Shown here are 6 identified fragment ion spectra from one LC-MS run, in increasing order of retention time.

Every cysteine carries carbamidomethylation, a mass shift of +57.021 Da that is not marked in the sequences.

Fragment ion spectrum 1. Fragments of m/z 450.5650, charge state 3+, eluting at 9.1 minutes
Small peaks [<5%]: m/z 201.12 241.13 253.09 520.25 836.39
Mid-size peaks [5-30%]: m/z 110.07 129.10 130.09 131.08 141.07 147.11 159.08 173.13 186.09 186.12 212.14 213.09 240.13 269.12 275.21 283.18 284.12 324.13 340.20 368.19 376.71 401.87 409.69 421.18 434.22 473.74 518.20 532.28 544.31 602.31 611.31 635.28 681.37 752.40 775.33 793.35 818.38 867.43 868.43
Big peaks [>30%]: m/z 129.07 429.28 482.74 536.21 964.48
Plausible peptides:
- GAGTVPDAHDPGKK, probability 99%
Explained peaks:
mz,ion
110.07,immonium H
129.07,b2
129.10,y1-H2O
130.09,y1-NH3
131.08,GT-CO internal
141.07,GT-H2O internal
147.11,y1
159.08,GT internal
173.13,TV-CO internal
186.09,b3
186.12,GK internal
201.12,TV internal
213.09,PD internal
253.09,HD internal
269.12,b4-H2O
275.21,y2
283.18,PGK internal
284.12,PDA internal
324.13,DAH internal
368.19,b5-H2O
376.71,y7²⁺
421.18,PDAH internal
429.28,y4
434.22,y8²⁺
473.74,y9-H2O²⁺
482.74,y9²⁺
532.28,y10²⁺
536.21,PDAHD internal
544.31,y5
602.31,y12-H2O²⁺
611.31,y12²⁺
681.37,y6
752.40,y7
867.43,y8
868.43,y8 iso1
964.48,y9

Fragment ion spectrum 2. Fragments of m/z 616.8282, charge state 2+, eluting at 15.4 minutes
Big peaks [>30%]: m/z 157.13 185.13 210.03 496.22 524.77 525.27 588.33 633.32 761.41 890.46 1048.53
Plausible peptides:
- ALSAEKLESER, probability 90%
Explained peaks:
mz,ion
157.13,a2
185.13,b2
524.77,y9²⁺
633.32,y5
761.41,y6
890.46,y7
1048.53,y9

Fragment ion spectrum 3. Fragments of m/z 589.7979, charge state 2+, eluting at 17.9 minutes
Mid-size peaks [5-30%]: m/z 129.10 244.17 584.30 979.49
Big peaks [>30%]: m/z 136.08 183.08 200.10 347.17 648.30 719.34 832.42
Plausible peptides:
- AQFLAPQEM[+15.9949]K, probability 90%
Explained peaks:
mz,ion
129.10,y1-H2O
183.08,b2-NH3
200.10,b2
347.17,b3
584.30,y5-CH4SO
648.30,y5
719.34,y6
832.42,y7
979.49,y8

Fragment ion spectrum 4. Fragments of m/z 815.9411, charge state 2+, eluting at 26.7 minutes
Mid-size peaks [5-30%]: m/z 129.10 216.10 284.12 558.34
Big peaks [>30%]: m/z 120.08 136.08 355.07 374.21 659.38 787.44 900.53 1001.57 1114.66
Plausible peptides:
- ETASQLTLQTALGAAR, probability 90%
Explained peaks:
mz,ion
216.10,SQ internal
284.12,b3-H2O
374.21,y4
558.34,y6
659.38,y7
787.44,y8
900.53,y9
1001.57,y10
1114.66,y11

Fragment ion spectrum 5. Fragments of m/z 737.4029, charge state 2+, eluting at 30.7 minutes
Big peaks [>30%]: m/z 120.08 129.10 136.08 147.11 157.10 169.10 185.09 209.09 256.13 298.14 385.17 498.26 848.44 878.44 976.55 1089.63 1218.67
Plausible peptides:
- SPAELGSTMLQVLK, probability 90%
Explained peaks:
mz,ion
129.10,y1-H2O
147.11,y1
157.10,a2
169.10,PA internal
185.09,b2
256.13,b3
298.14,PAE internal
385.17,b4
498.26,b5
976.55,y9
1089.63,y10
1218.67,y11

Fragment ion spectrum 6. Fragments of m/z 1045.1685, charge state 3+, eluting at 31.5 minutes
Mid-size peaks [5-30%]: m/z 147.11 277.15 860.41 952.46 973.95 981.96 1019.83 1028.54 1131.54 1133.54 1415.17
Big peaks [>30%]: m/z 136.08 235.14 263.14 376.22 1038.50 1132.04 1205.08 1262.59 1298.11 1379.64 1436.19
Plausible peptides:
- YVLYADFWIQDQEYRDPETGEILNR, probability 90%
Explained peaks:
mz,ion
136.08,immonium Y
235.14,a2
263.14,b2
277.15,LY internal
376.22,b3
860.41,y14²⁺
981.96,y16²⁺
1028.54,y9
1038.50,y17²⁺
1131.54,y18²⁺
1132.04,y18²⁺ iso1
1205.08,y19²⁺
1262.59,y20²⁺
1298.11,y21²⁺
1379.64,y22²⁺
1436.19,y23²⁺

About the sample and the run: Metaproteomic analysis of biological traces recovered from historical garments to identify proteins from humans, microbes and other organisms. Thirteen textile samples were analysed. The protein sample was treated with trypsin for digestion. Instrument for these spectra: Orbitrap Astral.